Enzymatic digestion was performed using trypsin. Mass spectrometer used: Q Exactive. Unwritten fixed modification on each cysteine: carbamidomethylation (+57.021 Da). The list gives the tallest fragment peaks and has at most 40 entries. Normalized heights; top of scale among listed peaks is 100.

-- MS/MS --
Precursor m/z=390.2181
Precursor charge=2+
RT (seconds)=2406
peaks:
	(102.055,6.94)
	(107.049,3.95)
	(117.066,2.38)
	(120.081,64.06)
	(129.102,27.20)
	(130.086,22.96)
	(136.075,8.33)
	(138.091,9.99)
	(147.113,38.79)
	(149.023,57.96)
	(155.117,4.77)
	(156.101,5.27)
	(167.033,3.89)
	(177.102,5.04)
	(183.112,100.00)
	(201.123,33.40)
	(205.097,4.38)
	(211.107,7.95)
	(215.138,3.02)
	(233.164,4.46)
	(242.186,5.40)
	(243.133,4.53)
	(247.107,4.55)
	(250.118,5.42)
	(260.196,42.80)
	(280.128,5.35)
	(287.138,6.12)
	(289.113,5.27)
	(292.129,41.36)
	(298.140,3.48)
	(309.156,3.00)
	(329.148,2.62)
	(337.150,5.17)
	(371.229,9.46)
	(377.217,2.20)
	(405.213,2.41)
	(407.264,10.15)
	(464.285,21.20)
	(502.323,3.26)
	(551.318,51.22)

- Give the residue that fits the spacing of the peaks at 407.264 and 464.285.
  The separation is 57.021, consistent with glycine (G) at residue mass 57.021.

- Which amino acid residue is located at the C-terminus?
  Lysine (K).

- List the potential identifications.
  EVSGFLK
Match confidence: secure

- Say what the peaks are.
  {"147.113": "y1", "260.196": "y2", "407.264": "y3", "464.285": "y4", "551.318": "y5", "129.102": "y1-H2O", "130.086": "y1-NH3", "242.186": "y2-H2O", "211.107": "b2-H2O", "298.140": "b3-H2O", "102.055": "a1", "201.123": "a2", "177.102": "internal-GF-CO", "205.097": "internal-GF", "292.129": "internal-SGF", "405.213": "internal-SGFL", "120.081": "immonium F"}

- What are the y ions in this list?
  y1, y2, y3, y4 and y5.

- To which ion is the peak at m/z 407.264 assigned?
  That's y3 at m/z 407.264, in other words the last 3 residues (FLK), charge 1+.